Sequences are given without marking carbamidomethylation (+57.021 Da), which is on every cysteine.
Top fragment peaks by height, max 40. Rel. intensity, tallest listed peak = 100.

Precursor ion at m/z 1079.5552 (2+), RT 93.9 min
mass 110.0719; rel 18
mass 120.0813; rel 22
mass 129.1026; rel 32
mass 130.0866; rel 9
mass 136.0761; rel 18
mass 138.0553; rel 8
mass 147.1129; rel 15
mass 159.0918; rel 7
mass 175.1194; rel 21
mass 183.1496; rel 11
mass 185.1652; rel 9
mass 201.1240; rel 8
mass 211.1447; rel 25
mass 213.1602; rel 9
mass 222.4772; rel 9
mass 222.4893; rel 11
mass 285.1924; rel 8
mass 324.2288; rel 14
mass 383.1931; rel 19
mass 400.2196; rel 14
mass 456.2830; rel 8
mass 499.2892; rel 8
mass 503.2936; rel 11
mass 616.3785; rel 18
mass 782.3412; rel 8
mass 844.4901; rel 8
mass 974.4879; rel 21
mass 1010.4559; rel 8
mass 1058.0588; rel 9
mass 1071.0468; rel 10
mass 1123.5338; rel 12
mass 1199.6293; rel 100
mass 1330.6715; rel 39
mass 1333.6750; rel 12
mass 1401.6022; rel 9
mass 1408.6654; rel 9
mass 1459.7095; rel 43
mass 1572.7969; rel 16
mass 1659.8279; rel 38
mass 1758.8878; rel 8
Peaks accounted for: y1 175.1194; y4 503.2936; y5 616.3785; y7 844.4901; y10 1199.6293; y11 1330.6715; y12 1459.7095; y13 1572.7969; y14 1659.8279; y15 1758.8878; b2 285.1924; b3 400.2196; b4 499.2892; b3-NH3 383.1931; p-NH3^2 1071.0468; int. SI 201.1240
Ranked matches: {"(+43.01)-KLDVSIEMPEELDISQLR": "almost certain"}
Modifications: carbamylation on the N-terminus; Formula: C92H156N24O33S; Error: -1.3 ppm; Explained intensity: 54%; Protein match: Ubiquitin carboxyl-terminal hydrolase 5 (USP5, P45974); Protein positions: 586-603; Residues whose order the peaks leave open: K1-L2, P9-E11, L12-D13, S15-L17

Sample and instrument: organism=Homo sapiens. Recorded for this sample: material: bladder tissue; method: LC-MS/MS, Q Exactive HF. The digesting enzyme was trypsin. For these spectra the fragmentation method was HCD.